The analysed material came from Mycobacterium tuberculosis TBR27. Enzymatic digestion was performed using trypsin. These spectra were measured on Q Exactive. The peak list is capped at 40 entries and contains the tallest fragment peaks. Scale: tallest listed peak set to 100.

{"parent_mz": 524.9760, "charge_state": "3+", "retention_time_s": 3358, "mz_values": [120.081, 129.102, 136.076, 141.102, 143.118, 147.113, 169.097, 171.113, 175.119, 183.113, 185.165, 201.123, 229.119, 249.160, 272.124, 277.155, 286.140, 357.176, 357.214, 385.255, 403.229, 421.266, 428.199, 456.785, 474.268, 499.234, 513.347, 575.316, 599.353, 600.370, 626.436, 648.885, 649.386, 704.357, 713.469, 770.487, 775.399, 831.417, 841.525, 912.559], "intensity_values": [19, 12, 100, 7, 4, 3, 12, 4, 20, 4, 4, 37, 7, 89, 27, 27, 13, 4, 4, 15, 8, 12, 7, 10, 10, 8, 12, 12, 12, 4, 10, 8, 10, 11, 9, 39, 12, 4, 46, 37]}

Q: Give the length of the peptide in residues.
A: Length: 15 residues.

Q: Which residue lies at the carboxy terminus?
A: Arginine (R).

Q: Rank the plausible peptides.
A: YLVGDLAAGSIKPIR [secure, 99%]

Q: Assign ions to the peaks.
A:
175.119: y1 +R
385.255: y3 +PI
513.347: y4 +K
626.436: y5 +I
713.469: y6 +S
770.487: y7 +G
841.525: y8 +A
421.266: y8++
912.559: y9 +A
456.785: y9++
599.353: y12++ +GDL
648.885: y13++ +V
277.155: b2 +YL
249.160: a2
183.113: internal-SI-H2O
201.123: internal-SI
272.124: internal-VGD
286.140: internal-GDL
357.176: internal-GDLA
136.076: Y immonium
649.386: y13++ iso1
Probable second peptide in the scan: DLPAMQAAAETAVER/3 at m/z 524.93, with b2 229.119, y3 403.229, y4 474.268, y5 575.316, y6 704.357, y7 775.399